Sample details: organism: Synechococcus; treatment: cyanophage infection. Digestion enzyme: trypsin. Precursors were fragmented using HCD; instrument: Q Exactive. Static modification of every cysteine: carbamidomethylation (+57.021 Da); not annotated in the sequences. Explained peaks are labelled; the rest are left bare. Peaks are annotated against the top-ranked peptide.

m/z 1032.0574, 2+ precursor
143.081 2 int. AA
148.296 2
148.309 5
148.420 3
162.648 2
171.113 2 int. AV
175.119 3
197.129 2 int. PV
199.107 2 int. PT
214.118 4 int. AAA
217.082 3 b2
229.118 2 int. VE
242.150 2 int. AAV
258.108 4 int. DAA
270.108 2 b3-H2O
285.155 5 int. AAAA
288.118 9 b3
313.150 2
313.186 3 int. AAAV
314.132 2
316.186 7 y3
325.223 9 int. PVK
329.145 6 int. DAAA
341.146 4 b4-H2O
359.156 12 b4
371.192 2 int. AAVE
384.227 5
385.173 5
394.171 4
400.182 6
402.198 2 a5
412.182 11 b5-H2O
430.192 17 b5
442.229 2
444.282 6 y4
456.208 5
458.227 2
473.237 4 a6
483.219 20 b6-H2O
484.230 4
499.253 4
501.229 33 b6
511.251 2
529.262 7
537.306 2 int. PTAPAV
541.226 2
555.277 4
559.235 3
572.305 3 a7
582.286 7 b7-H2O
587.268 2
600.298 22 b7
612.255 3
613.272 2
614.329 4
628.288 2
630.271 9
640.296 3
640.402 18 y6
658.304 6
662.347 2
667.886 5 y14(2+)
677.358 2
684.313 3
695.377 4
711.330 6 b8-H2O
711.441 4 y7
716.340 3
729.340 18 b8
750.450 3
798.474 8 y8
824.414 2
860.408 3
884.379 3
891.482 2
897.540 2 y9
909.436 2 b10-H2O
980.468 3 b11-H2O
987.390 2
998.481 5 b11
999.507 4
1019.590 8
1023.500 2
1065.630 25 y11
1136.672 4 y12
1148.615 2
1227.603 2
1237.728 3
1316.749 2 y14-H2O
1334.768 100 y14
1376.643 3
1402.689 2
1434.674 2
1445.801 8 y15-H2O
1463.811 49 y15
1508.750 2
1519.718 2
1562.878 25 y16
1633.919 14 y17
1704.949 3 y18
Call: TDAAAAVEPTAPAVSAPVKPTV 99%
Modifications: none
Chemical formula: C91H151N23O31
Precursor mass error: +2.7 ppm
Explained intensity: 76%
Measured neutral mass: 2062.100 Da
Peptide ends: one end was not made by the enzyme
Order not shown by the fragments: T1-D2, P9-T10, P12-A13, P17-V18, P20-V22